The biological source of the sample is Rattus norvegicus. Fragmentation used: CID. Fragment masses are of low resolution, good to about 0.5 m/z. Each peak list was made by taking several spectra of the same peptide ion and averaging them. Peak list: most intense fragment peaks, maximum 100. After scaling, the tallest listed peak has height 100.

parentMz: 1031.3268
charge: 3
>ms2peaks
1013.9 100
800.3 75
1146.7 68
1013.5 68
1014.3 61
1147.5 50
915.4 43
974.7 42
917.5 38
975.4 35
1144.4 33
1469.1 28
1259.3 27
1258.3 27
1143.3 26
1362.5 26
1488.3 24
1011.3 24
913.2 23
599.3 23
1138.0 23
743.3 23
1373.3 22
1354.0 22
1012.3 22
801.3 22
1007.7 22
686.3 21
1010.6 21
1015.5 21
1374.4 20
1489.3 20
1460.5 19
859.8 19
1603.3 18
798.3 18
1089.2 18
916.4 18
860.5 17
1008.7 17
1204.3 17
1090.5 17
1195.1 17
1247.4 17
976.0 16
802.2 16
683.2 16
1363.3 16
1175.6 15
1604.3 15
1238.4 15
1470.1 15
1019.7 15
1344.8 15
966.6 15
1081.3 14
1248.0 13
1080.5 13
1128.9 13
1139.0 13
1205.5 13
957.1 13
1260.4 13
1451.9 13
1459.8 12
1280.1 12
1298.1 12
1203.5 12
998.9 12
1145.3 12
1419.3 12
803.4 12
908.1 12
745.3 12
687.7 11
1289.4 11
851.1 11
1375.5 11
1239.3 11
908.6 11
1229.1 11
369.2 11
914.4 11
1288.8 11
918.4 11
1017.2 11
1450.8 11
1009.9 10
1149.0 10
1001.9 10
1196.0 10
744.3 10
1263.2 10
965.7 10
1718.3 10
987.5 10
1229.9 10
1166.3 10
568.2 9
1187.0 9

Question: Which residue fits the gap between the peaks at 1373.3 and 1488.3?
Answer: They sit 115.0 apart, and that matches aspartate (D) (residue mass 115.0).

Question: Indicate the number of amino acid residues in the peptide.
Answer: Peptide length = 28 residues.

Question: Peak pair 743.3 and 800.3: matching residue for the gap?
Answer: Here the gap is 57.0, a match for glycine (G) with its residue mass of 57.0.

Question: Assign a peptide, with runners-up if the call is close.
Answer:
  GHEDEDDDDDDDDDDDDDNDGGSTENVH (99%)

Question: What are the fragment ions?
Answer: 800.3 y8; 1146.7 b20^2; 915.4 y9; 974.7 b17^2; 917.5 b16^2; 975.4 y18^2; 1144.4 y11; 1469.1 b27^2; 1259.3 y12; 1258.3 b11; 1143.3 b10; 1362.5 b25^2; 1488.3 b13; 913.2 b8; 599.3 y5; 743.3 y7; 1373.3 b12; 801.3 y8+i; 686.3 y6; 1489.3 b13+i; 859.8 b15^2; 1603.3 b14; 798.3 b7; 1089.2 b19^2; 916.4 y9+i; 860.5 y16^2; 1204.3 b22^2; 1090.5 y20^2; 1247.4 b23^2; 683.2 b6; 1604.3 b14+i; 1238.4 b23-H2O^2; 1260.4 y12+i; 1298.1 b24^2; 1145.3 y11+i; 1419.3 b26^2; 745.3 y14^2; 369.2 y3; 744.3 y7+i; 1166.3 b21-H2O^2; 568.2 b5